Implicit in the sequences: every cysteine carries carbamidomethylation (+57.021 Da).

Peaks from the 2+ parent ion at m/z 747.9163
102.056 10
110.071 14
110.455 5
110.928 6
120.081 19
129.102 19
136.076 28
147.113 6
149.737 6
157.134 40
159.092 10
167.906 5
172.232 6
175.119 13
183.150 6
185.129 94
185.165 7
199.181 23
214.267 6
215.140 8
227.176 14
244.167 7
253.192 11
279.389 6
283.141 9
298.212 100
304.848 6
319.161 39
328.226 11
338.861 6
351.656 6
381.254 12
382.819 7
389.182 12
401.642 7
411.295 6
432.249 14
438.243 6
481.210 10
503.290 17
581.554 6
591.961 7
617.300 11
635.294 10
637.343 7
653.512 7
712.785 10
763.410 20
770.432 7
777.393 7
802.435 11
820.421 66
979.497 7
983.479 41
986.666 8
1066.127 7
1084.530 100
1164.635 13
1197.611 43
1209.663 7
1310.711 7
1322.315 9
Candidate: ALLITYGPYAIN(deam)GK [0.99]
Modifications: deamidation on N12 | Calculated mass: 1493.8130 Da | Share of listed intensity explained: 67% | Source protein: Methyltransferase-like 26 (METTL26, Q96S19) | Position in protein: 134-147 | Taxon: Homo sapiens | Observed mass: 1493.818 Da | Residues whose order the peaks leave open: A1-L2, P8-Y9, N12-G13
Peak assignments: b3 298.212, y10 1084.530, b2 185.129, y8 820.421, y11 1197.611, y9 983.479, a2 157.134, y3 319.161, imm(Y) 136.076, internal LL-CO 199.181, y7 763.410, y1-H2O 129.102, y5 503.290, internal LL 227.176, y4 432.249, internal GPYA 389.182, internal YGPY 481.210, internal IT 215.140, y12 1310.711, y1 147.113, b4 411.295

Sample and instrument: Sample source (organism): Homo sapiens. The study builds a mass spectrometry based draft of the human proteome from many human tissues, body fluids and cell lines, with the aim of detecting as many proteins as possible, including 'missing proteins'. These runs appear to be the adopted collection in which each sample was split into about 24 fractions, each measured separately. Proteolysis: trypsin. Precursors were fragmented using HCD.